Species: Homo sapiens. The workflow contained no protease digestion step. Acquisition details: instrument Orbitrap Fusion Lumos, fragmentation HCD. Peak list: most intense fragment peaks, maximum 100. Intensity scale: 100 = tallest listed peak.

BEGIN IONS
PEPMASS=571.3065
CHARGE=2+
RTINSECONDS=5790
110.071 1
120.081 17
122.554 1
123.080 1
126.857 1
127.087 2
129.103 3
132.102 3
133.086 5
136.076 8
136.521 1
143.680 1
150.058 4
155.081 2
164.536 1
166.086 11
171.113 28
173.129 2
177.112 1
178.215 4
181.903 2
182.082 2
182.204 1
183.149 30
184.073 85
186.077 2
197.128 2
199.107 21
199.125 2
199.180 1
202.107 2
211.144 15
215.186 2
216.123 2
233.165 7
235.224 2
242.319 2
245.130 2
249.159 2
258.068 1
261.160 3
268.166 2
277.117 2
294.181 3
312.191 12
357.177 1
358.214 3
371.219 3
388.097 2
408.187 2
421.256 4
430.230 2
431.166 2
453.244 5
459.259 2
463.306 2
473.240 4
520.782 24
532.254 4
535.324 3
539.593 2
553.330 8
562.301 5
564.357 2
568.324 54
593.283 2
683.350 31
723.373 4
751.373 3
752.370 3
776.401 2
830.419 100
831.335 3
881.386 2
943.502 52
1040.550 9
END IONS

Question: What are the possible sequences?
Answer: TPIFDFRVF, probability 0.99

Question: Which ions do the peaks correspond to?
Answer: 166.086 = y1 | 421.256 = y3 | 568.324 = y4 | 683.350 = y5 | 830.419 = y6 | 943.502 = y7 | 1040.550 = y8 | 520.782 = y8++ | 199.107 = b2 | 312.191 = b3 | 459.259 = b4 | 294.181 = b3-H2O | 430.230 = b7-H2O++ | 171.113 = a2 | 562.301 = precursor-H2O++ | 183.149 = int. PI-CO | 211.144 = int. PI | 233.165 = int. IF-CO | 261.160 = int. IF | 358.214 = int. PIF | 473.240 = int. PIFD | 120.081 = immonium F

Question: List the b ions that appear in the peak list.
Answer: b2, b3 and b4.

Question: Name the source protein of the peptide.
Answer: Interferon regulatory factor 7 (IRF7, Q92985), residues 402 to 410.

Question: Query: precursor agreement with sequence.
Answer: Calculation gives m/z 571.3057, hence an error of +1.5 ppm.